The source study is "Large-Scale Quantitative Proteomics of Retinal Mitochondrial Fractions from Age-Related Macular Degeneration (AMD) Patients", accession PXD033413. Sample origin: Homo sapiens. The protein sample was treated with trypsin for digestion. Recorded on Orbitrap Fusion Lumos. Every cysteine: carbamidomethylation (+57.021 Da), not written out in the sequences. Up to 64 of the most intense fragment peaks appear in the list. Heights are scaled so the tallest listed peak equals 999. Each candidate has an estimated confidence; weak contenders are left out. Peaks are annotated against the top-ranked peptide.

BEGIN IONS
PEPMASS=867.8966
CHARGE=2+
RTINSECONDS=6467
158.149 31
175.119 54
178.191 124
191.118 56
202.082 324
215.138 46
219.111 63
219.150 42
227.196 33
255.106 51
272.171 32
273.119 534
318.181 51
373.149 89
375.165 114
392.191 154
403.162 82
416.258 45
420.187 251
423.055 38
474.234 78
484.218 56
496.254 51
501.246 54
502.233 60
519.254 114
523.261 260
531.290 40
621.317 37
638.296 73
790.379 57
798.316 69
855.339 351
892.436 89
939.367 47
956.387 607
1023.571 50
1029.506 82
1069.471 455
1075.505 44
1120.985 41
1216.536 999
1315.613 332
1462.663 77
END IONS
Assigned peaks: y1+ at 175.119, y5+ at 523.261, y7+ at 798.316, y8+ at 855.339, y9+ at 956.387, y10+ at 1069.471, y11+ at 1216.536, y12+ at 1315.613, y13+ at 1462.663, b2+ at 202.082, b3+ at 273.119, b4+ at 420.187, b5+ at 519.254, y9-NH3+ at 939.367, b3-H2O+ at 255.106, b4-NH3+ at 403.162, b5-H2O+ at 501.246, b5-NH3+ at 502.233, a4+ at 392.191, internal AF-CO at 191.118, internal IT at 215.138, internal AF at 219.111, internal AFV at 318.181
Sequences that fit:
  SNAFVFITGCDSGFGR - very high
Molecular formula: C76H111N21O24S; Calculated mass: 1733.7832 Da; Error: -2.6 ppm; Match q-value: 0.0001; From protein: Retinol dehydrogenase 5 (RDH5, Q92781); Location: 27-42; Taxon: Homo sapiens; Precursor neutral mass: 1733.779 Da; Cleavage: one end was not made by the enzyme; Residues whose order the peaks leave open: S1-N2, C10-D11, S12-G15